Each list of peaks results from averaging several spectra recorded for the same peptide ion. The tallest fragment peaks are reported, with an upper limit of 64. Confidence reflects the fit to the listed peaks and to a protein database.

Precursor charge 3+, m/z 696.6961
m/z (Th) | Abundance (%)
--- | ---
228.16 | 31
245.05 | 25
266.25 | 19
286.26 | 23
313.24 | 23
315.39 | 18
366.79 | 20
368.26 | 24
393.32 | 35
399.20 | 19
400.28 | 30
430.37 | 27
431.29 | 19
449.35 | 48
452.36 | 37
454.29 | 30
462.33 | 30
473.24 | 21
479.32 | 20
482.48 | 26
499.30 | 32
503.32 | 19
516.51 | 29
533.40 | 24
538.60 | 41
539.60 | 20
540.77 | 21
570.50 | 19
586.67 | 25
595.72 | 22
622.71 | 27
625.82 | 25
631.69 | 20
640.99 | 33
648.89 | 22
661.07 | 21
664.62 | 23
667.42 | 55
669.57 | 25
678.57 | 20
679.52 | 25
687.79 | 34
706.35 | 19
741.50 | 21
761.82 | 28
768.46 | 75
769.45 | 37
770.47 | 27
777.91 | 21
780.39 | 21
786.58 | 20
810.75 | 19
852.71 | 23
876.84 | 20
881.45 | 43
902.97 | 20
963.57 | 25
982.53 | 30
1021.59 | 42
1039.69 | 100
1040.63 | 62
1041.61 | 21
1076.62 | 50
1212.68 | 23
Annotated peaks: 266.25 = y2; 452.36 = y3; 667.42 = y5; 768.46 = y6; 881.45 = y7; 982.53 = y8; 1039.69 = y9; 286.26 = b3; 400.28 = b4; 499.30 = b5; 661.07 = b14^2; 786.58 = y15-H2O^2; 516.51 = b11-H2O^2; 902.97 = b18-H2O^2; 769.45 = y6+i; 1040.63 = y9+i
Proposed peptide: TALNVSGSM(+15.99)TAGTLTSQWL(+6.02)K (prob. 99%)
Elemental formula: C83[13C]6H148N24O31S
Monoisotopic mass: 2087.0664 Da
Cleavages seen: 10 of 19
Protein: L-cystine transporter TcyP (tcyP, P77529)
Position in protein: 426-445
Taxon: Escherichia coli
Residues whose order the peaks leave open: T1-L3, S6-A11, S16-Q17, L19-K20

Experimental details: Sample organism: Escherichia coli. Peptide fragmentation: HCD. Fragment tolerance: 0.5 m/z.